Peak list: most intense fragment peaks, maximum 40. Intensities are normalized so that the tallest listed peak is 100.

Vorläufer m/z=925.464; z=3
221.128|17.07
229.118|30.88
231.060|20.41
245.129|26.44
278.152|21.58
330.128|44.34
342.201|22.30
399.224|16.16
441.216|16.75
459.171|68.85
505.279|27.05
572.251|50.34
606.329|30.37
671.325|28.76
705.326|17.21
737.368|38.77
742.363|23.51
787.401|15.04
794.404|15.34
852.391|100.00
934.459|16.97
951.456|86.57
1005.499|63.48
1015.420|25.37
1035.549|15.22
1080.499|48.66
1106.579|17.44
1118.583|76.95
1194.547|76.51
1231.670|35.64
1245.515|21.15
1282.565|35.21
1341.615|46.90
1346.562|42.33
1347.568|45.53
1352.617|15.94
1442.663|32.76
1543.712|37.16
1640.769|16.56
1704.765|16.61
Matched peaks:
  278.152 y2 +MK
  505.279 y4 +NL
  606.329 y5 +T
  737.368 y6 +M
  852.391 y7 +D
  951.456 y8 +V
  1080.499 y9 +E
  1194.547 y10 +N
  1341.615 y11 +F
  1442.663 y12 +T
  1543.712 y13 +T
  787.401 b7
  934.459 b8 +F
  1005.499 b9 +A
  1118.583 b10 +L
  1231.670 b11 +L
  229.118 EV internal
  245.129 LM internal
Best candidate: LKDSQNTFALLTTFNEVDMTNLMK
Confidence: almost certain, 99%
Modifications: none | Formula: C121H196N30O40S2 | Monoisotopic mass: 2773.3667 Da | Intensity explained: 58% | Backbone bonds with an ion: 15 of 23 | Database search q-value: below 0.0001 | Order not fixed by the main ion series: L1-T7, N21-L22, M23-K24

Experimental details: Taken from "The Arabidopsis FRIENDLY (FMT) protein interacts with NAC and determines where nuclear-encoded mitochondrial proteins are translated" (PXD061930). Material from Arabidopsis thaliana was analysed. Sample conditions: material: seedlings; time: 8 days growth, 6 h biotin labelling; medium: liquid medium; extract: streptavidin-purified biotinylated proteins, on-bead trypsin digest. Digestion was done with trypsin. Which instrument? Q Exactive Plus.